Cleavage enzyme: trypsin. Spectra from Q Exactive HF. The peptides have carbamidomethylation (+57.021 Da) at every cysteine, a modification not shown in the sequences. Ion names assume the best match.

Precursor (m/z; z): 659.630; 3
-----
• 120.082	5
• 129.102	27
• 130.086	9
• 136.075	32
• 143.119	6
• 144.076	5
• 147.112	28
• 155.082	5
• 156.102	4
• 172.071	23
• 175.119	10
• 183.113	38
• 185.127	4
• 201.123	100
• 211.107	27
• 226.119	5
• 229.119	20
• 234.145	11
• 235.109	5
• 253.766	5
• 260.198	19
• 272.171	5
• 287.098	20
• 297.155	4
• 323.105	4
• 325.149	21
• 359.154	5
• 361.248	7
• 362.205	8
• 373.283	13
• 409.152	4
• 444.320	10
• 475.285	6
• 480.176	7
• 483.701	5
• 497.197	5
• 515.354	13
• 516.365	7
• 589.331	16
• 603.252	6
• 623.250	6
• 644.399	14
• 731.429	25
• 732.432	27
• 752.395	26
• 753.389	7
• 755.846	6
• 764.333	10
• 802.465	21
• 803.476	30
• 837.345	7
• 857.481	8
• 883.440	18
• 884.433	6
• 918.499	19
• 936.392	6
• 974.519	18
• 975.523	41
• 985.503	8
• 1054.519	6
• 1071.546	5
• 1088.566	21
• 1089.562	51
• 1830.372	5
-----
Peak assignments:
m/z 147.112: y(1)
m/z 234.145: y(2)
m/z 362.205: y(3)
m/z 475.285: y(4)
m/z 589.331: y(5)
m/z 752.395: y(6)
m/z 883.440: y(7)
m/z 623.250: b(5)
m/z 837.345: b(7)
m/z 483.701: b(8) 2+
m/z 129.102: y(1)-H2O
m/z 130.086: y(1)-NH3
m/z 136.075: immonium Y
Candidates:
* MSM[Oxidation]KEVDEQMYNIQSK	more likely than not
* M[Oxidation]SMKEVDEQMYNIQSK	less likely
The peaks do not settle the modification site.
Observed mass: 1975.868 Da
Probably mixed in: EVNGDASEAALLK [z=2] - b(2) 229.119, y(2) 260.198, y(3) 373.283, y(4) 444.320, y(5) 515.354, y(6) 644.399, y(7) 731.429, y(8) 802.465, y(10) 974.519